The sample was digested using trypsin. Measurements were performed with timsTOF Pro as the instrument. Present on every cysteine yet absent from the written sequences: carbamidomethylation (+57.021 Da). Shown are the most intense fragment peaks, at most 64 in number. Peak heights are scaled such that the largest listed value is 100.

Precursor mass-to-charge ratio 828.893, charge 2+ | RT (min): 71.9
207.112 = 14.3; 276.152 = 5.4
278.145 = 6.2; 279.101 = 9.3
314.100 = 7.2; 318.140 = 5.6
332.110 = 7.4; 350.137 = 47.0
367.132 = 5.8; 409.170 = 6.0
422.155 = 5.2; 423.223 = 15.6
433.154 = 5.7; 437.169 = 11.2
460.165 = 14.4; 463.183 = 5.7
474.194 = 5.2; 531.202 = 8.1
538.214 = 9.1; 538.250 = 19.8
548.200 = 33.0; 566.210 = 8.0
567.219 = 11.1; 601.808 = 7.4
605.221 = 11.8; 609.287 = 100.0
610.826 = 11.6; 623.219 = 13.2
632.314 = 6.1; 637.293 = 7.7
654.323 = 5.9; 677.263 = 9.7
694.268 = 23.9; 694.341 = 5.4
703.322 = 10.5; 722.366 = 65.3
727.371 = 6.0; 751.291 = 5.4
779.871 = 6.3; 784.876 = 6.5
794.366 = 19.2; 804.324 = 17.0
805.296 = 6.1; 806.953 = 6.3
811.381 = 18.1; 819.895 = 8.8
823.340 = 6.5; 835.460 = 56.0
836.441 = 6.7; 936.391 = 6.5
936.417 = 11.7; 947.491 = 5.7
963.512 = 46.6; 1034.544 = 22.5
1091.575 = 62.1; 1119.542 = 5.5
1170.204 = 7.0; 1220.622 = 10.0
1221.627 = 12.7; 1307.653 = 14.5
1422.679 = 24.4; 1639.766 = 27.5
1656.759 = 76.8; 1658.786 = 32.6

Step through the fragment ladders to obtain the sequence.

For precursor m/z 828.893 and charge 2+: neutral mass 1655.771 Da.

y ions read from the C-terminal end; the starting point is water plus a proton (19.018):
y2 276.152: +257.134 = a gap, perhaps A + W, or E + K, or R + T
y3 423.223: +147.071 = F
y4 538.250: +115.027 = D
y5 609.287: +71.037 = A
y6 722.366: +113.079 = L/I
y7 835.460: +113.094 = L/I
y8 963.512: +128.052 = Q
y9 1034.544: +71.032 = A
y10 1091.575: +57.031 = G
y11 1220.622: +129.047 = E
y12 1307.653: +87.031 = S
y13 1422.679: +115.026 = D
End of the y ladder to MH+: 234.10 = a gap, perhaps A + Y, or F + S, or H + P

b ions, from the N-terminus, starting at a proton (1.007):
b ion 350.137: +349.130 = a gap, perhaps W + Y
b ion 437.169: +87.032 = S
b ion 566.210: +129.041 = E
b ion 623.219: +57.009 = G
b ion 694.268: +71.049 = A
b ion 1119.542: +425.274 = an unresolved gap

So far the sequence reads (234.10 Da)DSEGAQLLADF(257.134 Da), with masses in place of the unread parts. Any L could be I.

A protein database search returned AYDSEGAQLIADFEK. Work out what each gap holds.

- AY: calculated 234.100, observed 234.10
- EK: calculated 257.138, observed 257.134
Calculated mass 1655.768 Da; observed 1655.771 Da.

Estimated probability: 99%
Interpreted peaks: 276.152 y2 | 423.223 y3 | 538.250 y4 | 609.287 y5 | 722.366 y6 | 835.460 y7 | 963.512 y8 | 1034.544 y9 | 1091.575 y10 | 1220.622 y11 | 1307.653 y12 | 654.323 y12²⁺ | 1422.679 y13 | 350.137 b3 | 437.169 b4 | 566.210 b5 | 623.219 b6 | 694.268 b7 | 1119.542 b11 | 601.808 y11-H2O²⁺ | 703.322 y13-NH3²⁺ | 548.200 b5-H2O | 605.221 b6-H2O | 804.324 b8-H2O | 805.296 b8-NH3 | 207.112 a2 | 409.170 a4 | 538.214 a5 | 819.895 p-H2O²⁺ | 314.100 DSE-H2O internal | 332.110 DSE internal | 463.183 ADFE internal | 1221.627 y11 13C